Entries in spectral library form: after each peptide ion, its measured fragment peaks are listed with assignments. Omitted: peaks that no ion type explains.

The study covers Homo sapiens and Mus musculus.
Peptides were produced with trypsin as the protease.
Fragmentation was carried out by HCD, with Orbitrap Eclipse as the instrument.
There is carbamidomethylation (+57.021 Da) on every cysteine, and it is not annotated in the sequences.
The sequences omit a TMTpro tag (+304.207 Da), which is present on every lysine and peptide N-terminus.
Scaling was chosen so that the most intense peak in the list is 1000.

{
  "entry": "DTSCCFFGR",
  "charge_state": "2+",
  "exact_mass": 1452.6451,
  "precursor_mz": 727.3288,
  "msms": [[120.081, 263, "immonium F"], [158.092, 93, "y1-NH3"], [175.119, 228, "y1"], [215.114, 66, "y2-NH3"], [232.140, 98, "y2"], [280.112, 72, "internal-CF-CO"], [308.106, 65, "internal-CF"], [321.069, 77, "internal-CC"], [362.182, 85, "y3-NH3"], [379.209, 58, "y3"], [408.101, 56, "internal-SCC"], [420.241, 154, "b1"], [468.137, 59, "internal-CCF"], [526.277, 87, "y4"], [608.321, 94, "b3"], [686.308, 89, "y5"], [768.352, 122, "b4"], [846.337, 61, "y6"], [900.387, 82, "a5"], [928.381, 156, "b5"], [933.370, 89, "y7"], [1034.417, 1000, "y8"], [1047.456, 57, "a6"], [1075.449, 69, "b6"]]
}
Certainty: confident

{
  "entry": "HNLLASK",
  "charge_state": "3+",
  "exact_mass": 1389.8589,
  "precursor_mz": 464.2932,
  "msms": [[221.640, 368, "b1++"], [269.656, 14, "b2-H2O++"], [278.662, 1000, "b2++"], [305.215, 106, "whole tag"], [335.204, 115, "b3++"], [414.279, 130, "a1"], [442.273, 670, "b1"], [451.320, 120, "y1"], [528.321, 43, "a2"], [538.352, 198, "y2"], [556.316, 266, "b2"], [591.378, 16, "y3-H2O"], [609.389, 222, "y3"], [641.405, 24, "a3"], [669.401, 40, "b3"], [722.473, 57, "y4"]]
}
Certainty: confident

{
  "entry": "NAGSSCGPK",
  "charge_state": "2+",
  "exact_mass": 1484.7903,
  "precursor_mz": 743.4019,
  "msms": [[305.214, 478, "whole tag"], [391.262, 215, "a1"], [419.257, 1000, "b1"], [451.320, 284, "y1"], [462.299, 236, "a2"], [490.294, 461, "b2"], [547.316, 335, "b3"], [548.373, 897, "y2"], [605.394, 797, "y3"], [606.353, 171, "a4"], [634.348, 350, "b4"], [693.385, 173, "a5"], [703.370, 167, "b5-H2O"], [721.380, 297, "b5"], [765.424, 447, "y4"], [852.456, 346, "y5"], [853.415, 392, "a6"], [863.400, 130, "b6-H2O"], [881.409, 522, "b6"], [938.431, 482, "b7"], [939.489, 223, "y6"], [996.509, 374, "y7"], [1067.546, 425, "y8"]]
}
Certainty: confident

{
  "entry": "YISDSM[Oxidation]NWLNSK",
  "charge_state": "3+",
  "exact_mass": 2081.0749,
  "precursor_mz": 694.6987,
  "msms": [[136.076, 71, "immonium Y"], [159.092, 1000, "immonium W"], [305.215, 250, "whole tag"], [440.283, 172, "a1"], [451.320, 616, "y1"], [468.278, 702, "b1"], [538.352, 436, "y2"], [581.362, 624, "b2"], [634.383, 68, "y3-H2O"], [635.368, 225, "y3-NH3"], [652.395, 795, "y3"], [668.394, 262, "b3"], [748.452, 98, "y4-NH3"], [765.478, 293, "y4"], [783.420, 659, "b4"], [842.457, 110, "a5"], [852.441, 351, "b5-H2O"], [870.452, 441, "b5"], [953.490, 89, "b6-CH4SO"], [1017.486, 170, "b6"], [1067.532, 229, "b7-CH4SO"], [1131.530, 208, "b7"]]
}
Certainty: confident

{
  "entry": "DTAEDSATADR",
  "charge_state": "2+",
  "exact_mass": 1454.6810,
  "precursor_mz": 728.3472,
  "msms": [[158.092, 85, "y1-NH3"], [175.119, 553, "y1"], [273.119, 87, "y2-NH3"], [361.183, 65, "y3"], [420.241, 119, "b1"], [592.325, 129, "b3"], [620.300, 1000, "y6"], [719.343, 72, "precursor-H2O++"], [735.327, 93, "y7"], [836.393, 179, "b5"], [1036.453, 444, "y10"]]
}
Certainty: confident